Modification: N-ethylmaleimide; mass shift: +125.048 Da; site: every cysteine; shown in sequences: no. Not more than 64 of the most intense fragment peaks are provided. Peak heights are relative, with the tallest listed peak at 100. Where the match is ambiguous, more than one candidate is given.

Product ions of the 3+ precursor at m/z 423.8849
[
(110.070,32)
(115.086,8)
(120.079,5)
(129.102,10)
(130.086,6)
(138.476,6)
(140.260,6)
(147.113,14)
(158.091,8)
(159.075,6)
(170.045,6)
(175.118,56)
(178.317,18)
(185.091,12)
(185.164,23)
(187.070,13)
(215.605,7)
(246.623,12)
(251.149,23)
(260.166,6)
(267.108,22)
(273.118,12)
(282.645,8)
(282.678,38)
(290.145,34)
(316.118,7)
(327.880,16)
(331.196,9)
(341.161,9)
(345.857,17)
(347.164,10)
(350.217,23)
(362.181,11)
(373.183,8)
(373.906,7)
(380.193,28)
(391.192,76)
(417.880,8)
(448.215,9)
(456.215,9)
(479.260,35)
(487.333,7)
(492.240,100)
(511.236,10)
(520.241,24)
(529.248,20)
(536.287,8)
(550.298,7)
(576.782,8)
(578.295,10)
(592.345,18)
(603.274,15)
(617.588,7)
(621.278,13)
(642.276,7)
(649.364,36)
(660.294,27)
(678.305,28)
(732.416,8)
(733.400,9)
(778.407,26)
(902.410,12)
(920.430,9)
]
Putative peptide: VLHELGETTDR (0.99)
Elemental formula: C53H88N16O20
Monoisotopic mass: 1268.6361 Da
Bond coverage: 9 of 10
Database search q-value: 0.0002
Measured neutral mass: 1268.633 Da
Peak assignments: {"110.070": "H immonium", "158.091": "y1-NH3", "159.075": "int. GE-CO", "175.118": "y1", "185.164": "a2", "187.070": "int. GE", "246.623": "y4++", "251.149": "int. LH", "267.108": "int. HE", "273.118": "y2-NH3", "290.145": "y2", "350.217": "b3", "362.181": "int. LHE-H2O", "373.183": "y3-H2O", "380.193": "int. LHE", "391.192": "y3", "417.880": "parent-H2O+++", "479.260": "b4", "492.240": "y4", "520.241": "y9-H2O++", "529.248": "y9++", "576.782": "y10-H2O++", "592.345": "b5", "603.274": "y5-H2O", "621.278": "y5", "649.364": "b6", "660.294": "y6-H2O", "678.305": "y6", "778.407": "b7", "920.430": "y8"}

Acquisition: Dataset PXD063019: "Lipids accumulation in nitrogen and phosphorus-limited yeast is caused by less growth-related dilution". Species listed for the study: Yarrowia lipolytica and Rhodotorula toruloides. Conditions of this sample: strain: IFO0880; material: cells; method: label-free data-dependent acquisition, Orbitrap Fusion Lumos. The protease here was trypsin. Method used for fragmentation: HCD.